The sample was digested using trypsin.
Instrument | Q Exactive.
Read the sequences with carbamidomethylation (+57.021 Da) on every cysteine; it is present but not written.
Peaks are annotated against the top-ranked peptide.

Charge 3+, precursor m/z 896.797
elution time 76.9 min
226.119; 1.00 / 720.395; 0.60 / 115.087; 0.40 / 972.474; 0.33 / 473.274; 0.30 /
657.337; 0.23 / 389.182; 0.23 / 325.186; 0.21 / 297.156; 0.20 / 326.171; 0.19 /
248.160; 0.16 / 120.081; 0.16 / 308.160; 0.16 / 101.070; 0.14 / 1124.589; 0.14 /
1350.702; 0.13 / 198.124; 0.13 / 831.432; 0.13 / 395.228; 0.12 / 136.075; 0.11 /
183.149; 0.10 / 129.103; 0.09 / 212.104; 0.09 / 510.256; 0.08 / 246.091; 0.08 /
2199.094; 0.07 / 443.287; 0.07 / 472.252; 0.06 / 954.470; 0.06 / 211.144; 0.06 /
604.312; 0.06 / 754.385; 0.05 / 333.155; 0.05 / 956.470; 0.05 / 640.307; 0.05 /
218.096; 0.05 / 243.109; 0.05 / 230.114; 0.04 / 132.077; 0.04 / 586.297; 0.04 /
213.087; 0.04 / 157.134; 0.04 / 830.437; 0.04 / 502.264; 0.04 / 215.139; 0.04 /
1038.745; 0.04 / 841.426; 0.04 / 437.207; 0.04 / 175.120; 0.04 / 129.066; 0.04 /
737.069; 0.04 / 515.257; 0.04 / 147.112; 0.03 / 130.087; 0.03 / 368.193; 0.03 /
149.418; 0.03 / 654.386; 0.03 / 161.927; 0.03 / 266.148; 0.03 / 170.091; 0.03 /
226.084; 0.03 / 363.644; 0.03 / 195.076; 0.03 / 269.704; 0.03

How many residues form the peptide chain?
24 residues long.

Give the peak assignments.
y1 +K at 147.112, y2 +T at 248.160, y3 +F at 395.228, y4 +D at 510.256, y6 +PL at 720.395, y9 +YLQ at 1124.589, b2 +NP at 212.104, b3 +I at 325.186, b4 +F at 472.252, b5 +N at 586.297, b6 +A at 657.337, b9 +LSD at 972.474, y1-H2O at 129.103, y1-NH3 at 130.087, y7-H2O at 830.437, y7-NH3 at 831.432, y20-H2O at 2199.094, b2-NH3 at 195.076, b3-NH3 at 308.160, b6-NH3 at 640.307, b9-H2O at 954.470, internal-PI-CO at 183.149, internal-PQ-CO at 198.124, internal-PI at 211.144, internal-DP at 213.087, internal-PQ at 226.119, internal-PQA at 297.156, internal-PLD at 326.171, internal-FNA at 333.155, internal-PQAA at 368.193, internal-PQY at 389.182, internal-PQYL at 502.264, imm Q at 101.070, imm F at 120.081, imm Y at 136.075

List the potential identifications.
NPIFNALSDPQAAPQYLQPLDFTK, near certain, 99%